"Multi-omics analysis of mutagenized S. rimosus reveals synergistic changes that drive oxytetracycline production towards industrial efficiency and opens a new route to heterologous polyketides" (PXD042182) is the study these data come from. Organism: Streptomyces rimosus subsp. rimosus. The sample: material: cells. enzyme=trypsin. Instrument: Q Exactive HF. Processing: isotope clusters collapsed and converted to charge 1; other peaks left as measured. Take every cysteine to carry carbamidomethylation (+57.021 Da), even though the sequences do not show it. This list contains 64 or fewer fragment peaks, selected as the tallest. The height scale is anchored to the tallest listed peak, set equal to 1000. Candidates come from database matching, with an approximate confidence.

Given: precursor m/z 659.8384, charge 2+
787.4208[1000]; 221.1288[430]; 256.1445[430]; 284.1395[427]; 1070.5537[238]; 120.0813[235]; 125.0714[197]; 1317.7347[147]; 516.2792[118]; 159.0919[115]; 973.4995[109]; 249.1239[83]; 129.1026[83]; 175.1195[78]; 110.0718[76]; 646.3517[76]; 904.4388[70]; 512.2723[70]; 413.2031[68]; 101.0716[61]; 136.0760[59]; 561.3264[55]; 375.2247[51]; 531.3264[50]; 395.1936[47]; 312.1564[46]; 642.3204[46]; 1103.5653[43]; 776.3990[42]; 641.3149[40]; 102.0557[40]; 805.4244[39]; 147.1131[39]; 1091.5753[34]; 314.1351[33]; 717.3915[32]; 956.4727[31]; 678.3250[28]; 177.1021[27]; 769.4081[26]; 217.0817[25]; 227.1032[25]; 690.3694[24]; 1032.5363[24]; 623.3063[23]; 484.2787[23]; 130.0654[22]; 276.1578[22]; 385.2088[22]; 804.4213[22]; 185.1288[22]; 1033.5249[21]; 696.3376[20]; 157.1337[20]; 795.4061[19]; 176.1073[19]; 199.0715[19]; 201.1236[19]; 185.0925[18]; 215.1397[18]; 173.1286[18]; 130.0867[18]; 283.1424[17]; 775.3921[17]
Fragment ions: 787.4208 is y7 | 221.1288 is a2 | 256.1445 is internal PW-CO | 284.1395 is internal PW | 1070.5537 is y9 | 120.0813 is imm. F | 159.0919 is imm. W | 973.4995 is y8 | 249.1239 is b2 | 129.1026 is y1-H2O | 512.2723 is internal PESVV | 413.2031 is internal PESV | 561.3264 is y5 | 375.2247 is y3 | 641.3149 is internal PESVVE | 102.0557 is imm. E | 147.1131 is y1 | 314.1351 is internal PES | 956.4727 is y8-NH3 | 769.4081 is y7-H2O | 217.0817 is internal ES | 227.1032 is internal PE | 690.3694 is y6 | 276.1578 is y2 | 385.2088 is y7-H2O^2+ | 696.3376 is internal PWPESV | 199.0715 is internal ES-H2O | 130.0867 is y1-NH3
Proposed peptides:
* TFPWPESVVEK [99%]
Modified residues: none | Calculated monoisotopic mass: 1317.6605 Da | Precursor error: +1.3 ppm | Matched intensity: 70% | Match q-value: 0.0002 | Organism: Streptomyces rimosus